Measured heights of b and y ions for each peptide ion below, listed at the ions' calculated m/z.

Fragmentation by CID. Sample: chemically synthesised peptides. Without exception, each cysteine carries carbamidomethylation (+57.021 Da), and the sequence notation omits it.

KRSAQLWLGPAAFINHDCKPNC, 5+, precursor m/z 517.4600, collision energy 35
148.429,0.001 = b4 3+
179.048,0.124 = y1
191.115,0.011 = b5 3+
222.140,0.003 = b4 2+
285.203,0.010 = b2
286.169,0.006 = b5 2+
290.836,0.004 = b7 3+
293.091,0.012 = y2
328.531,0.026 = b8 3+
347.538,0.069 = b9 3+
348.804,0.010 = y8 3+
372.235,0.017 = b3
379.889,0.088 = b10 3+
386.499,0.031 = y9 3+
390.144,0.036 = y3
397.152,0.024 = y6 2+
403.568,0.150 = b11 3+
427.247,0.326 = b12 3+
435.751,0.400 = b7 2+
443.272,0.018 = b4
459.201,0.157 = y11 3+
465.681,0.055 = y7 2+
476.270,0.056 = b13 3+
482.880,0.042 = y12 3+
492.293,0.161 = b8 2+
515.231,0.001 = y13 3+
518.239,0.001 = y4
520.804,0.271 = b9 2+
522.703,0.037 = y8 2+
534.238,0.153 = y14 3+
569.330,0.039 = b10 2+
571.331,0.024 = b5
579.245,0.471 = y9 2+
597.665,0.027 = b16 3+
604.849,0.394 = b11 2+
636.008,0.062 = b17 3+
640.367,0.507 = b12 2+
652.779,0.920 = y10 2+
671.654,0.022 = y17 3+
678.270,0.063 = y5
684.415,0.077 = b6
688.298,1.000 = y11 2+
689.351,0.328 = b18 3+
713.901,0.106 = b13 2+
714.340,0.106 = y18 3+
723.816,0.390 = y12 2+
764.400,0.016 = b20 3+
767.030,0.010 = y20 3+
770.443,0.012 = b14 2+
772.343,0.146 = y13 2+
793.297,0.025 = y6
800.853,0.016 = y14 2+
802.415,0.007 = b21 3+
819.063,0.010 = y21 3+
827.465,0.005 = b15 2+
857.395,0.030 = y15 2+
870.494,0.013 = b7
930.356,0.005 = y7
950.435,0.002 = y16 2+
953.508,0.001 = b17 2+
983.578,0.001 = b8
1006.977,0.001 = y17 2+
1040.600,0.001 = b9
1044.399,0.001 = y8
1137.653,0.001 = b10
1208.690,0.001 = b11

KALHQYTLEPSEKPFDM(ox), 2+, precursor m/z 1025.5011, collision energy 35
313.223,0.003 = b3
428.149,0.012 = y3
450.282,0.054 = b4
478.272,0.003 = b8 2+
525.201,0.272 = y4
548.237,0.001 = y9 2+
578.341,0.045 = b5
591.319,0.003 = b10 2+
634.835,0.001 = b11 2+
653.296,0.073 = y5
655.303,0.005 = y11 2+
699.357,0.017 = b12 2+
741.404,0.076 = b6
763.404,0.031 = b13 2+
782.339,0.019 = y6
800.864,0.004 = y13 2+
811.930,0.027 = b14 2+
842.452,0.061 = b7
869.371,0.102 = y7
869.393,0.102 = y14 2+
885.465,0.111 = b15 2+
925.935,0.057 = y15 2+
942.978,1.000 = b16 2+
955.536,0.180 = b8
961.454,0.128 = y16 2+
966.424,0.544 = y8
1084.579,0.771 = b9
1095.466,0.076 = y9
1181.631,0.016 = b10
1208.550,0.048 = y10
1268.663,0.024 = b11
1309.598,0.084 = y11
1397.706,0.127 = b12
1472.661,0.070 = y12
1525.801,0.306 = b13
1600.720,0.023 = y13
1622.854,0.001 = b14
1737.779,0.011 = y14
1769.922,0.001 = b15
1850.863,0.001 = y15
1884.949,0.003 = b16
1921.900,0.001 = y16

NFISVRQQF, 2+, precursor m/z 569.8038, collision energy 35
166.086,0.032 = y1
262.119,0.335 = b2
294.145,0.059 = y2
339.190,0.004 = y5 2+
359.206,0.009 = b6 2+
375.203,0.704 = b3
422.203,0.110 = y3
423.235,0.065 = b7 2+
439.248,0.125 = y7 2+
462.235,0.112 = b4
487.264,0.878 = b8 2+
512.782,0.102 = y8 2+
561.303,0.565 = b5
578.305,0.267 = y4
677.373,0.149 = y5
717.404,0.139 = b6
764.405,1.000 = y6
845.463,0.141 = b7
877.489,0.660 = y7
973.521,0.080 = b8
1024.557,0.005 = y8

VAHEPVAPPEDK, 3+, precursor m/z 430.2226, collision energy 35
147.113,0.014 = y1
171.113,0.012 = b2
219.111,0.001 = b4 2+
262.140,0.053 = y2
267.637,0.017 = b5 2+
293.148,1.000 = y5 2+
317.171,0.213 = b6 2+
328.666,0.434 = y6 2+
352.690,0.329 = b7 2+
401.216,0.174 = b8 2+
437.214,0.026 = b4
449.743,0.007 = b9 2+
488.235,0.278 = y4
491.248,0.012 = y9 2+
514.264,0.061 = b10 2+
534.267,0.070 = b5
559.777,0.014 = y10 2+
585.288,0.792 = y5
595.296,0.031 = y11 2+
633.336,0.268 = b6
656.325,0.239 = y6
704.373,0.532 = b7
755.393,0.003 = y7
801.425,0.001 = b8
852.446,0.001 = y8

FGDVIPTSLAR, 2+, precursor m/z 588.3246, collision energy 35
175.119,0.002 = y1
205.097,0.007 = b2
246.156,0.005 = y2
320.124,0.057 = b3
322.690,0.001 = y6 2+
359.240,0.006 = y3
379.232,0.002 = y7 2+
419.193,0.120 = b4
428.766,0.001 = y8 2+
446.272,0.009 = y4
486.280,0.023 = y9 2+
532.277,0.586 = b5
547.320,0.010 = y5
629.329,0.004 = b6
644.373,1.000 = y6
730.377,0.004 = b7
757.457,0.236 = y7
817.409,0.006 = b8
856.525,0.031 = y8
930.493,0.006 = b9
971.552,0.020 = y9
1001.530,0.007 = b10
1028.573,0.005 = y10

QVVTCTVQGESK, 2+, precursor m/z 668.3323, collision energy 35
228.134,0.119 = b2
234.145,0.242 = y2
324.172,0.004 = y6 2+
327.203,0.148 = b3
363.187,0.048 = y3
420.209,0.536 = y4
428.250,0.063 = b4
454.711,0.054 = y8 2+
505.235,0.698 = y9 2+
548.267,0.515 = y5
554.769,0.337 = y10 2+
588.281,0.049 = b5
604.303,0.034 = y11 2+
647.336,0.230 = y6
689.329,0.031 = b6
748.384,0.546 = y7
788.397,0.070 = b7
908.414,0.612 = y8
916.456,0.118 = b8
973.477,0.014 = b9
1009.462,1.000 = y9
1102.520,0.141 = b10
1108.530,0.849 = y10
1189.552,0.039 = b11
1207.599,0.014 = y11

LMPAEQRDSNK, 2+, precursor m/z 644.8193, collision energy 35
245.132,0.017 = b2
261.156,0.010 = y2
310.162,0.006 = y5 2+
342.185,0.005 = b3
348.188,0.042 = y3
374.191,0.004 = y6 2+
413.222,0.005 = b4
438.712,0.020 = y7 2+
463.215,0.016 = y4
471.229,0.006 = b8 2+
474.231,0.015 = y8 2+
522.757,1.000 = y9 2+
542.264,0.028 = b5
571.767,0.037 = b10 2+
588.277,0.089 = y10 2+
619.316,0.027 = y5
670.323,0.010 = b6
747.374,0.030 = y6
826.424,0.018 = b7
876.417,0.021 = y7
941.451,0.065 = b8
947.454,0.015 = y8
1028.483,0.020 = b9
1044.507,0.134 = y9
1142.526,0.037 = b10
1175.547,0.003 = y10

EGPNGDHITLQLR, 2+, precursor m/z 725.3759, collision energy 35
284.124,0.006 = b3
288.203,0.091 = y2
354.141,0.011 = b7 2+
372.242,0.025 = y6 2+
398.167,0.016 = b4
416.262,0.099 = y3
440.772,0.050 = y7 2+
461.207,0.033 = b9 2+
498.285,0.027 = y8 2+
517.749,0.031 = b10 2+
526.796,0.028 = y9 2+
529.346,0.104 = y4
570.215,0.022 = b6
581.778,0.029 = b11 2+
583.817,0.018 = y10 2+
630.393,0.374 = y5
632.344,0.336 = y11 2+
638.320,0.029 = b12 2+
660.855,0.416 = y12 2+
707.274,1.000 = b7
743.477,0.152 = y6
820.358,0.090 = b8
880.536,0.250 = y7
921.406,0.028 = b9
995.563,0.047 = y8
1034.490,0.042 = b10
1052.585,0.093 = y9
1162.549,0.042 = b11
1166.628,0.023 = y10
1263.680,0.003 = y11
1275.633,0.052 = b12

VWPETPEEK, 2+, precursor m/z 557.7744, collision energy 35
276.155,0.130 = y2
286.155,0.010 = b2
302.153,0.001 = y5 2+
366.674,0.002 = y6 2+
383.208,0.022 = b3
405.198,0.005 = y3
415.201,0.025 = y7 2+
502.251,0.050 = y4
508.240,1.000 = y8 2+
512.250,0.028 = b4
603.298,0.007 = y5
613.298,0.021 = b5
710.351,0.037 = b6
732.341,0.012 = y6
829.394,0.026 = y7
839.393,0.072 = b7
968.436,0.054 = b8
1015.473,0.027 = y8

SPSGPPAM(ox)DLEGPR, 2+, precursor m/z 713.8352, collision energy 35
272.124,0.023 = b3
272.172,0.023 = y2
329.146,0.142 = b4
329.193,0.142 = y3
426.198,0.011 = b5
452.713,0.002 = y8 2+
458.236,0.031 = y4
501.240,0.038 = y9 2+
523.251,0.006 = b6
549.766,1.000 = y10 2+
571.320,0.118 = y5
578.277,0.251 = y11 2+
594.288,0.019 = b7
621.793,0.172 = y12 2+
670.319,0.149 = y13 2+
686.347,0.068 = y6
741.324,0.012 = b8
833.382,0.064 = y7
856.351,0.070 = b9
904.419,0.048 = y8
969.435,0.014 = b10
1001.472,0.259 = y9
1098.477,0.260 = b11
1098.525,0.260 = y10
1155.499,0.119 = b12
1155.546,0.119 = y11
1242.578,0.085 = y12
1252.551,0.010 = b13
1339.631,0.001 = y13

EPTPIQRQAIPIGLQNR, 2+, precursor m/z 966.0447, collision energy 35
289.162,0.002 = y2
328.150,0.001 = b3
417.220,0.003 = y3
425.203,0.001 = b4
491.296,0.001 = y9 2+
511.275,0.001 = b9 2+
530.305,0.005 = y4
538.287,0.003 = b5
555.325,0.001 = y10 2+
567.817,0.001 = b10 2+
587.326,0.017 = y5
616.343,0.002 = b11 2+
633.375,0.007 = y11 2+
666.346,0.002 = b6
697.405,0.006 = y12 2+
700.410,0.004 = y6
701.396,0.003 = b13 2+
753.947,0.006 = y13 2+
757.938,0.002 = b14 2+
797.463,0.129 = y7
802.473,0.044 = y14 2+
821.967,0.004 = b15 2+
822.447,0.011 = b7
852.997,0.046 = y15 2+
878.989,0.005 = b16 2+
901.523,1.000 = y16 2+
910.547,0.019 = y8
950.505,0.009 = b8
981.584,0.018 = y9
1021.543,0.008 = b9
1109.643,0.023 = y10
1134.627,0.043 = b10
1231.679,0.005 = b11
1344.763,0.008 = b12
1393.802,0.002 = y12
1401.785,0.004 = b13
1514.869,0.005 = b14
1603.939,0.001 = y14
1642.927,0.001 = b15
1756.970,0.010 = b16
1802.040,0.001 = y16

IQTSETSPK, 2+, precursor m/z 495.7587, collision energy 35
147.113,0.005 = y1
242.150,0.281 = b2
244.166,0.025 = y2
281.148,0.016 = y5 2+
331.198,0.078 = y3
343.198,0.084 = b3
375.187,0.012 = y7 2+
430.230,0.032 = b4
432.245,0.087 = y4
559.272,0.050 = b5
561.288,0.036 = y5
648.320,0.078 = y6
660.320,0.017 = b6
747.352,0.052 = b7
749.368,1.000 = y7
844.405,0.019 = b8
877.426,0.045 = y8